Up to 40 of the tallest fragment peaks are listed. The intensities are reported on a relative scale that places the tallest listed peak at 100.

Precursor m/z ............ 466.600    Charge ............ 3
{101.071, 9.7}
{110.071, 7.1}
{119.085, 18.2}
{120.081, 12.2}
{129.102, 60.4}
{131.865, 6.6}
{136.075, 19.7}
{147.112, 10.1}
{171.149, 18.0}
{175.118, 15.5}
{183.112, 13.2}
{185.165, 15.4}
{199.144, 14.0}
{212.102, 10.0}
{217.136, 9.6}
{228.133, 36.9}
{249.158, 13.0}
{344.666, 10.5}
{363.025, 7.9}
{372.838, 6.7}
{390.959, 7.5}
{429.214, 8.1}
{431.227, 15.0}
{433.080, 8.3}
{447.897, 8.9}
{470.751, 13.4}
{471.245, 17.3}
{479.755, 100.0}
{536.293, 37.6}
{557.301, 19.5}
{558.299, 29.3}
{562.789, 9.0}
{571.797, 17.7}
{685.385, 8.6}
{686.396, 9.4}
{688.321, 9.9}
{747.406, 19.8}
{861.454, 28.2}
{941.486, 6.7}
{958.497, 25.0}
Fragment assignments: 175.118 [y1+ +R], 747.406 [y7+], 861.454 [y8+ +N], 431.227 [y8++], 958.497 [y9+ +P], 479.755 [y9++], 536.293 [y10++ +L], 228.133 [b3+ +GAV], 941.486 [y9-NH3+], 470.751 [y9-H2O++], 471.245 [y9-NH3++], 101.071 [a2+], 171.149 [internal-VV-CO], 199.144 [internal-VV], 212.102 [internal-PN]
Candidate: GAVVLPNGTGKTQR
Estimated confidence: 90%
Calculated mass: 1396.7787 Da
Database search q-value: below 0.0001
From protein: Large ribosomal subunit protein uL1 (rplA, A0ABM5M3P5)
Residues: 61-74
Order not fixed by the main ion series: G1-V3, G8-Q13

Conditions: Origin (species): Bacillus atrophaeus ATCC 9372. The sample: strain: ATCC 9372; material: spores; extract: SDS-PAGE single band, trypsin digest. The digest was prepared with trypsin. These spectra were measured on Q Exactive HF.